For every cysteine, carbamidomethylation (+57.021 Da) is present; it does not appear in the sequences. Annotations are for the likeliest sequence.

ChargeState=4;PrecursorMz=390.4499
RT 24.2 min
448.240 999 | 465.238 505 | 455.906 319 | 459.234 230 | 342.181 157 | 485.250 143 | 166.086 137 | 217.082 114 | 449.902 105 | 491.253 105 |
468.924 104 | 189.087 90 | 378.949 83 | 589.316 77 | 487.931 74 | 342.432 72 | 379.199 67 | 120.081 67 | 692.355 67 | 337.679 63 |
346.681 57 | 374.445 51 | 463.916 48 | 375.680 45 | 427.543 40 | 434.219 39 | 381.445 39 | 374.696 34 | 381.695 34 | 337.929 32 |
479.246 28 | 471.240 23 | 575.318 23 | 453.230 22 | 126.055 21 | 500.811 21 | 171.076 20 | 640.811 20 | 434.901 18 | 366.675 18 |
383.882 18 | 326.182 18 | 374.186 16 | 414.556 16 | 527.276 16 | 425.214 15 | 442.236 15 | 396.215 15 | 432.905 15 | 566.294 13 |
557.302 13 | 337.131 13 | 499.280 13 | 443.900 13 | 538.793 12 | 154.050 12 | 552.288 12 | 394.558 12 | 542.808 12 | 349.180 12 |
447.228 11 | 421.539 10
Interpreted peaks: immonium F (120.081), y1 (166.086), a2 (189.087), b2 (217.082), y5^2 (346.681), b8-H2O^2 (375.680), y6^2 (396.215), y11^3 (414.556), b9-H2O^2 (425.214), b12^3 (427.543), b9^2 (434.219), y12^3 (448.240), b13^3 (465.238), y13^3 (491.253), internal PRCI (527.276), b11-NH3^2 (552.288), y9^2 (557.302), b12^2 (640.811), y5 (692.355)
Putative peptide: SETGAGKHVPRCIF 0.99
Elemental formula: C67H107N21O20S | Mass error: -1.1 ppm | Cleavages seen: 8 of 13 | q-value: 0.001 | Order taken from the database: G4-A5, G6-H8, P10-C12

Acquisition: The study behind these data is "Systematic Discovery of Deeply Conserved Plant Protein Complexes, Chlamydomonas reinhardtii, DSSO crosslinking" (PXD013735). The sample originates from Chlamydomonas reinhardtii. Co-fractionation and crosslinking mass spectrometry to discover conserved protein complexes in Chlamydomonas reinhardtii. A native cell extract was separated by size exclusion chromatography. Each fraction was crosslinked with DSSO and digested with trypsin or chymotrypsin, and each digest was run twice. The sample: run type: fraction series; strain: UTEX 90; material: whole-cell native extract; treatment: DSSO crosslinking (0.5 mM, 1 hour); extract: size exclusion chromatography fraction of native extract; fraction: SEC fraction 19. Protease: chymotrypsin. Instrument: Orbitrap Fusion Lumos, CID.